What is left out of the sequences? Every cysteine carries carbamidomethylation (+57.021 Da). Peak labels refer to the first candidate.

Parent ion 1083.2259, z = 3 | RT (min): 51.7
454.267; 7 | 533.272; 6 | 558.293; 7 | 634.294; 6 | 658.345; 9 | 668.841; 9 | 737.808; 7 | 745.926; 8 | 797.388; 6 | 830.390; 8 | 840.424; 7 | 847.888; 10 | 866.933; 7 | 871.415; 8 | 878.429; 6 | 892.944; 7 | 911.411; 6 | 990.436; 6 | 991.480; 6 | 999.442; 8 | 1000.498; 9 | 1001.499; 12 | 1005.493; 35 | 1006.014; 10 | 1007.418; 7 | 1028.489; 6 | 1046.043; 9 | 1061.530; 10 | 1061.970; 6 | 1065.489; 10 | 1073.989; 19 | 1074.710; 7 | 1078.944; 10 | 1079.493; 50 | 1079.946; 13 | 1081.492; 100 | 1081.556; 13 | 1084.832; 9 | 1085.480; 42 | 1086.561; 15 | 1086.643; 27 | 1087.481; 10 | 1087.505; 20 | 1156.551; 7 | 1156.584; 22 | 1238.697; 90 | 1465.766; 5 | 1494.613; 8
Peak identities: {"454.267": "b5", "658.345": "y6", "1000.498": "y9", "1005.493": "y19 2+", "1081.556": "y10-H2O", "1156.584": "y11", "1238.697": "b12"}
Best candidate: SPAVVSEKDVLIPEPSENTVGVVQDPVSAER
Reliability: weak

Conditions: The origin of the sample is Arabidopsis thaliana. Sample conditions: extract: IgG bead affinity purification, in-gel tryptic digest. The protease here was trypsin. Acquisition was done on maXis.